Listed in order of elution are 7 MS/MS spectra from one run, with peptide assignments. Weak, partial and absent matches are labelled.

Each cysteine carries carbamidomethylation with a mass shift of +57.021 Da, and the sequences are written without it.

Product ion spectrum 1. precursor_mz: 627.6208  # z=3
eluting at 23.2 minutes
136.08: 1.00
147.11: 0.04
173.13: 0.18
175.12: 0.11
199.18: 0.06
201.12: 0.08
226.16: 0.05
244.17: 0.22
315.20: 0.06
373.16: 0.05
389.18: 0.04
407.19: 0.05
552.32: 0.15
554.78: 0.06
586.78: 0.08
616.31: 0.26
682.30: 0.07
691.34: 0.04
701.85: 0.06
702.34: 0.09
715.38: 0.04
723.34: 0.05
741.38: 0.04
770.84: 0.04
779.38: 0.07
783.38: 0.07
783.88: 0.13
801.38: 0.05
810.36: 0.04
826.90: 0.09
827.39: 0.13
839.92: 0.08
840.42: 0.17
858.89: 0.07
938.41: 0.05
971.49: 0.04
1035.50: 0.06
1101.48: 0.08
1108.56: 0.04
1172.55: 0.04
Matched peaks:
147.11,y1 +K
244.17,y2 +P
315.20,y3 +A
616.31,y6 +PGM[+15.9949]
779.38,y7 +Y
1035.50,y9 +QQ
1172.55,y10 +H
586.78,y10(2+)
723.34,y12(2+) +SW
801.38,y14(2+) +GV
858.89,y15(2+) +N[+0.9840]
1101.48,b9
226.16,y2-H2O
552.32,y6-CH4SO
715.38,y7-CH4SO
971.49,y9-CH4SO
1108.56,y10-CH4SO
554.78,y10-CH4SO(2+)
691.34,y12-CH4SO(2+)
826.90,y15-CH4SO(2+)
373.16,internal PGM[+15.9949]A
389.18,internal QYP
136.08,imm(Y)
Candidate: YN[+0.9840]GVSWHQQYPGM[+15.9949]APK picked at isotope +1
Match probability: 0.90
Explained intensity: 65%

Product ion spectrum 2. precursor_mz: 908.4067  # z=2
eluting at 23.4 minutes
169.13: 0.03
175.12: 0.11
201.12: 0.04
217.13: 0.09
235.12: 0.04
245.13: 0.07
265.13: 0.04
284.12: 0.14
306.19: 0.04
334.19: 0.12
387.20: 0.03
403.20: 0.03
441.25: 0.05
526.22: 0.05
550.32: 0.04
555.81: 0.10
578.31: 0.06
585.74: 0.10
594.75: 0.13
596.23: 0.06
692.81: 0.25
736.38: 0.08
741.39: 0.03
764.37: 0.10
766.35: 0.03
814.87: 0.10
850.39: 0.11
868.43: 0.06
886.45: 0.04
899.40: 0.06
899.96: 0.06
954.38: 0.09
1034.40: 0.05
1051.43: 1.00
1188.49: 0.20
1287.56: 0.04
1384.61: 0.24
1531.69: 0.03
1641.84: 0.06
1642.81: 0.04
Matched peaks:
175.12,y1 +R
596.23,y4 +CCT
954.38,y8
1051.43,y9 +P
526.22,y9(2+)
1188.49,y10 +H
594.75,y10(2+)
1287.56,y11 +V
1384.61,y12 +P
692.81,y12(2+)
1531.69,y13 +F
766.35,y13(2+)
814.87,y14(2+) +P
850.39,y15(2+) +A
284.12,b3 +DAP
764.37,b7
1034.40,y9-NH3
585.74,y10-H2O(2+)
736.38,a7
217.13,internal PF-CO
235.12,internal HP
245.13,internal PF
334.19,internal PVH
441.25,internal PFPV
578.31,internal PFPVH
Candidate: DAPFPVHPGTAECCTR picked at isotope +1
Match probability: 0.99
Explained intensity: 83%
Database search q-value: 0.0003

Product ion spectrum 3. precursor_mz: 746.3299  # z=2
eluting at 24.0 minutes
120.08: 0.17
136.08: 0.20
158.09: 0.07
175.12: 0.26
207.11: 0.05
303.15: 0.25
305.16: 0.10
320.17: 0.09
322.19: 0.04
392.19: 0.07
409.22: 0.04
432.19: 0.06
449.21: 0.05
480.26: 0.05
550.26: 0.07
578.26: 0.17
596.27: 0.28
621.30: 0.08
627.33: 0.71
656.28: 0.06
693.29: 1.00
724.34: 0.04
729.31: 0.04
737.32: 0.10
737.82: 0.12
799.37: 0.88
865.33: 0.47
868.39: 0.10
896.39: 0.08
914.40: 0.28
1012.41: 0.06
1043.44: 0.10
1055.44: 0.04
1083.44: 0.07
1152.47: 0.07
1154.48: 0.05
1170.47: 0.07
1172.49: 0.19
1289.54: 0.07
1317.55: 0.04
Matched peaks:
175.12,y1 +R
322.19,y2 +F
409.22,y3 +S
480.26,y4 +A
627.33,y5 +F
799.37,y7 +GD
914.40,y8 +N[+0.9840]
1043.44,y9 +E
1172.49,y10 +E
320.17,b2 +YR
449.21,b3 +E
578.26,b4 +E
693.29,b5 +N[+0.9840]
865.33,b7 +GD
1012.41,b8 +F
1083.44,b9 +A
1170.47,b10 +S
1317.55,b11 +F
158.09,y1-NH3
305.16,y2-NH3
392.19,y3-NH3
724.34,y6-H2O
896.39,y8-H2O
1154.48,y10-H2O
656.28,y11-NH3(2+)
303.15,b2-NH3
432.19,b3-NH3
1152.47,b10-H2O
550.26,a4
1055.44,a9
1289.54,a11
737.32,precursor-H2O(2+)
737.82,precursor-NH3(2+)
120.08,imm(F)
136.08,imm(Y)
Candidate: YREEN[+0.9840]GDFASFR
Match probability: 0.99
Precursor mass error: +1.8 ppm
Explained intensity: 92%
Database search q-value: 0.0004

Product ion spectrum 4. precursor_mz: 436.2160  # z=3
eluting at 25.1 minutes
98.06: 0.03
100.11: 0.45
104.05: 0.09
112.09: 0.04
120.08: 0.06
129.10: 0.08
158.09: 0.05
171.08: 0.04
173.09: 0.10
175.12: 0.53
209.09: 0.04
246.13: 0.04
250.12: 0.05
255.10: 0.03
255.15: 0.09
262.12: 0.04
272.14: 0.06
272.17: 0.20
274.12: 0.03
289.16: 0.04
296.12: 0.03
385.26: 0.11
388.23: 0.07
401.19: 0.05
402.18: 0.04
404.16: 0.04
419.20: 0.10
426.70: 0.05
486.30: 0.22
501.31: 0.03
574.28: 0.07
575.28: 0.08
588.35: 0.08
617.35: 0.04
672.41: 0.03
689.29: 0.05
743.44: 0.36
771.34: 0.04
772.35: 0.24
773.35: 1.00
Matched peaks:
175.12,y1 +R
272.17,y2 +P
385.26,y3 +L
486.30,y4 +T
617.35,y5 +M
404.16,b3 +DKC
689.29,b6 +LGD
158.09,y1-NH3
255.15,y2-NH3
250.12,b4-H2O(2+)
104.05,imm(M)
112.09,imm(R-NH3)
Candidate: DKCLGDMTLPR picked at isotope +1
Match probability: 0.99
Explained intensity: 31%
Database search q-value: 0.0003

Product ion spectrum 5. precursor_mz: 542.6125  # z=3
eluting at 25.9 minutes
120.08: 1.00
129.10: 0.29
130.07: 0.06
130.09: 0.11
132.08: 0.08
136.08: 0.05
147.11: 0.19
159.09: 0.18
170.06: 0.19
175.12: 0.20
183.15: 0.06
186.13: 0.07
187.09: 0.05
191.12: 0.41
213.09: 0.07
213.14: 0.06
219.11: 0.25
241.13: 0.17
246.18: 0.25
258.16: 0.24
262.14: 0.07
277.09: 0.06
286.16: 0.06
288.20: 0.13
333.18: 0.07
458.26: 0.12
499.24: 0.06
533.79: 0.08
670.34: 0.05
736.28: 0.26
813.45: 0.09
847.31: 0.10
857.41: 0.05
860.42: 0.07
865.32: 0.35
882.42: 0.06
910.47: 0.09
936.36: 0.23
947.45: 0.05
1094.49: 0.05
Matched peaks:
147.11,y1 +K
246.18,y2 +V
458.26,y4 +PD
860.42,y7 +CIE
499.24,y8(2+) +H
670.34,y12(2+)
286.16,b2 +WV
129.10,y1-H2O
130.09,y1-NH3
258.16,a2
159.09,imm(W)
Candidate: WVVTAAHCIEPDVK picked at isotope +1
Match probability: 0.90
Explained intensity: 27%
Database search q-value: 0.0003

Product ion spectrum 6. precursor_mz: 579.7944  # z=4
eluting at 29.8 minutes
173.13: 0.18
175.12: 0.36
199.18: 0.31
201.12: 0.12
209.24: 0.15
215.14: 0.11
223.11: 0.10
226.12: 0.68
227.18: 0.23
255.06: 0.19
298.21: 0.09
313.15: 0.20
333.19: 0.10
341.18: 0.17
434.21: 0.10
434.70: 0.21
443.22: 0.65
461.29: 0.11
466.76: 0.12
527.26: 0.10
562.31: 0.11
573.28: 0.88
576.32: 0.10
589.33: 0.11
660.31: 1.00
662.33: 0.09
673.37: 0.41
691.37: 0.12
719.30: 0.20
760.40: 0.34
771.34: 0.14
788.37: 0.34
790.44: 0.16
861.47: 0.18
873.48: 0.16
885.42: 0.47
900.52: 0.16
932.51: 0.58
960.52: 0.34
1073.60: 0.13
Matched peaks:
333.19,y2 +WK
461.29,y3 +K
576.32,y4 +D
673.37,y5 +P
760.40,y6 +S
873.48,y7 +L
960.52,y8 +S
1073.60,y9 +L
719.30,b6-NH3
Candidate: QSNN[+0.9840]KYVASSYLSLSPDKWK
Match probability: 0.45
Alternatives: QSN[+0.9840]NKYVASSYLSLSPDKWK 0.40; Q[+0.9840]SNNKYVASSYLSLSPDKWK 0.05
Source protein: Ig-like domain-containing protein (A0A452R4U8)

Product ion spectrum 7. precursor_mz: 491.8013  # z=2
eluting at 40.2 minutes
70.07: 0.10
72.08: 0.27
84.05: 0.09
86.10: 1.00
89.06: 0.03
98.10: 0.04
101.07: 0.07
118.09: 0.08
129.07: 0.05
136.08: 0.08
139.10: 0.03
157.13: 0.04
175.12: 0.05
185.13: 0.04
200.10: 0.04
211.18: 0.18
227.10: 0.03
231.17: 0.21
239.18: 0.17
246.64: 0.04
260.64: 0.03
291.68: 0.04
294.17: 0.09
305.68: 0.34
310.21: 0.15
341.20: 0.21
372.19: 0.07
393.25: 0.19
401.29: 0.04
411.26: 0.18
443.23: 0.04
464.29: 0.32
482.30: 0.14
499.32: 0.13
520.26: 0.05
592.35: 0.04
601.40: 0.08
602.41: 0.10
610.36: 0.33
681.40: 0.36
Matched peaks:
118.09,y1 +V
231.17,y2 +L
239.18,b2 +[+26.0157]-LV
310.21,b3 +A
411.26,b4 +T
482.30,b5 +A
610.36,b6 +Q
681.40,b7 +A
393.25,b4-H2O
464.29,b5-H2O
592.35,b6-H2O
211.18,a2
157.13,internal AL-CO
185.13,internal AL
200.10,internal AQ
372.19,internal ATAQ
72.08,imm(V)
84.05,imm(Q-NH3)
86.10,imm(L/I)
101.07,imm(Q)
Candidate: [+26.0157]-LVATAQAALV
Match probability: 0.90
Precursor mass error: +2.2 ppm
Explained intensity: 71%
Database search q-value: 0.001

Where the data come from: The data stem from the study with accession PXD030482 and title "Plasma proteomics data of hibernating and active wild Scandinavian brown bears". Origin (species): Ursus arctos arctos. EDTA plasma denatured with deoxycholate, reduced, alkylated, 50K MWCO filtration, permeate trypsin digested, StageTip desalted; nanoLC (C18, 60 min gradient) Q Exactive HF, data-dependent top-20 HCD, positive mode. Recorded for this sample: material: blood plasma (EDTA); extract: 50K MWCO filter permeate. The proteins underwent trypsin digestion. Fragment spectra were generated by HCD and measured on Q Exactive HF.